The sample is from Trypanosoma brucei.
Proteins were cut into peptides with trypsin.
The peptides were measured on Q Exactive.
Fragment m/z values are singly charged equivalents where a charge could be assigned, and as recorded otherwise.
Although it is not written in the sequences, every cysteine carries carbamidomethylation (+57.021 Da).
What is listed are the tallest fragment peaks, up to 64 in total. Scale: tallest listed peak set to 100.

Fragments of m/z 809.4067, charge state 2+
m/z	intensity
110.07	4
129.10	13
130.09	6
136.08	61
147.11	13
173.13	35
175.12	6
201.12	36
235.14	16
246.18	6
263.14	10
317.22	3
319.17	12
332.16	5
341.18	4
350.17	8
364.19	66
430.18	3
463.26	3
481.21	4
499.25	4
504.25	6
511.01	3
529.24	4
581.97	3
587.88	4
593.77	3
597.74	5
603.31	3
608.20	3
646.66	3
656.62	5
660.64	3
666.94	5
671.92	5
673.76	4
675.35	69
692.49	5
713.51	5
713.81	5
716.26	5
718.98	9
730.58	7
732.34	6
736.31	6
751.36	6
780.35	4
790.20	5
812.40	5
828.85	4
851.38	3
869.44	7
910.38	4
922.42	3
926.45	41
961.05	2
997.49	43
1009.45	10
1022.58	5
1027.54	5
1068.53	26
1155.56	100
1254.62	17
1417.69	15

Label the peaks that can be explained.
| m/z | ion |
|---|---|
| 1155.56 | y12 |
| 675.35 | y6 |
| 364.19 | b3 |
| 136.08 | Y immonium |
| 997.49 | y10 |
| 926.45 | y9 |
| 201.12 | b2 |
| 173.13 | a2 |
| 1068.53 | y11 |
| 1254.62 | y13 |
| 235.14 | int(YV-CO) |
| 1417.69 | y14 |
| 129.10 | y1-H2O |
| 147.11 | y1 |
| 263.14 | int(YV) |
| 350.17 | int(YVS) |
| 130.09 | y1-NH3 |
| 246.18 | y2 |
| 812.40 | y7 |
| 332.16 | int(YVS-H2O) |
| 529.24 | int(PCTAV) |
| 110.07 | H immonium |
| 499.25 | y10^2 |
| 463.26 | b4 |
| 603.31 | b6-H2O |
| 430.18 | int(PCTA) |
| 317.22 | y3 |

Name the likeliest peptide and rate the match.
SIYVSAAGGHPCTAVK - almost certain, 99%

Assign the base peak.
That peak, m/z 1155.56, is y12: the last 12 residues (SAAGGHPCTAVK), charge 1+.

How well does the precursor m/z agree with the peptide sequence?
Referenced to the computed m/z of 809.4063, the error is +0.5 ppm.